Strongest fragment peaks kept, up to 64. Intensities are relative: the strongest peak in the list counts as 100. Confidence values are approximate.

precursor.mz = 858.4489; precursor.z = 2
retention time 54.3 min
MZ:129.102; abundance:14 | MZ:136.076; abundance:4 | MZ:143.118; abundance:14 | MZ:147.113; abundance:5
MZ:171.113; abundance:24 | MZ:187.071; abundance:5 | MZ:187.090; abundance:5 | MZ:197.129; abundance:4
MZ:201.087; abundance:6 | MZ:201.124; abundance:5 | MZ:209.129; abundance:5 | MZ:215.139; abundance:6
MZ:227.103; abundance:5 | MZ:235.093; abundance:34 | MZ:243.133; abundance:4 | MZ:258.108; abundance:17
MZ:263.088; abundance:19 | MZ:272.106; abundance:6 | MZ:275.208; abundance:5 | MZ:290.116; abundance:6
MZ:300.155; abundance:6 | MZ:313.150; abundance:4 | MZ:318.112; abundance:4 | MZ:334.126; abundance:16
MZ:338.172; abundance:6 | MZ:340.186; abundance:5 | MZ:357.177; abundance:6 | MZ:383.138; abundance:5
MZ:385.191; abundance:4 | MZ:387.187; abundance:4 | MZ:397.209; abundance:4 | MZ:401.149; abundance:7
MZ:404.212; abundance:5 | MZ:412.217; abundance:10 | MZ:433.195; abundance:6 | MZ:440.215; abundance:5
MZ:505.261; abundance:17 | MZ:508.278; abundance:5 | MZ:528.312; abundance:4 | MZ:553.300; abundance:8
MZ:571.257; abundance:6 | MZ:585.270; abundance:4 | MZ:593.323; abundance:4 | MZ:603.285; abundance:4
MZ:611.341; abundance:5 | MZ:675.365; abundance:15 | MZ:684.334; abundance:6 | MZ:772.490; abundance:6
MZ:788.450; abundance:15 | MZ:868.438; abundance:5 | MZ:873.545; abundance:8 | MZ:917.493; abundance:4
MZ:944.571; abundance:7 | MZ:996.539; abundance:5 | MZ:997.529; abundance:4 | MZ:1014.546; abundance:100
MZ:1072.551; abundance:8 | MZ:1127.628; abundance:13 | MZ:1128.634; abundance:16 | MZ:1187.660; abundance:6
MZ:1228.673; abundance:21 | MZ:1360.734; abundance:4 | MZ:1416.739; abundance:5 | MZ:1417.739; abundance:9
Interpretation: VAEGMTLPELGLTQEK
Certainty: secure
Lower-ranked matches: -
Modified residues: none
Molecular formula: C74H126N18O26S
Calculated monoisotopic mass: 1714.8811 Da
Precursor error: +1.2 ppm
Explained intensity: 62%
Cleavages seen: 12 of 15
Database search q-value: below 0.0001
Source protein: Pyruvate carboxylase, mitochondrial isoform X1 (LOC103506729, A0A3Q0IMQ9)
Position in protein: 351-366
Neutral mass: 1714.883 Da
Order not fixed by the main ion series: V1-A2, G11-L12, Q14-E15
Fragment assignments: 129.102 y1-18; 143.118 a2; 147.113 y1; 171.113 b2; 187.071 internal EG; 197.129 internal TL-18; 201.087 internal AE; 215.139 internal TL; 227.103 internal PE; 243.133 internal EL; 258.108 internal QE; 272.106 internal GMT-18; 290.116 internal GMT; 300.155 b3; 318.112 internal EGM; 340.186 internal LPE; 357.177 b4; 387.187 y3-17; 397.209 internal PELG; 404.212 y3; 505.261 y4; 571.257 b6-18; 611.341 internal PELGLT; 675.365 y6; 684.334 b7-18; 788.450 y7; 917.493 y8; 996.539 y9-18; 1014.546 y9; 1127.628 y10; 1128.634 y10 M+1; 1228.673 y11; 1416.739 y13
Looks chimeric with: C[+45.9877]IAVLDKLETANADQATGVEIVKK/3 at m/z 859.12, with 263.088 b2; 275.208 y2; 334.126 b3; 433.195 b4; 772.490 y7; 873.545 y8; 944.571 y9; 1187.660 y11

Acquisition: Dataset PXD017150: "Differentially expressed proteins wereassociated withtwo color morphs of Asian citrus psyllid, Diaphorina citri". The origin of the sample is Diaphorina citri. The study compares protein profiles of blue and non-blue (gray and yellow) color morphs of the Asian citrus psyllid, which differ in flight capacity and in how efficiently they transmit the Huanglongbing-associated bacterium. It also asks how infection with that bacterium changes the abundance of immunity-related proteins in each morph. Digest: trypsin. Spectrometer: Q Exactive.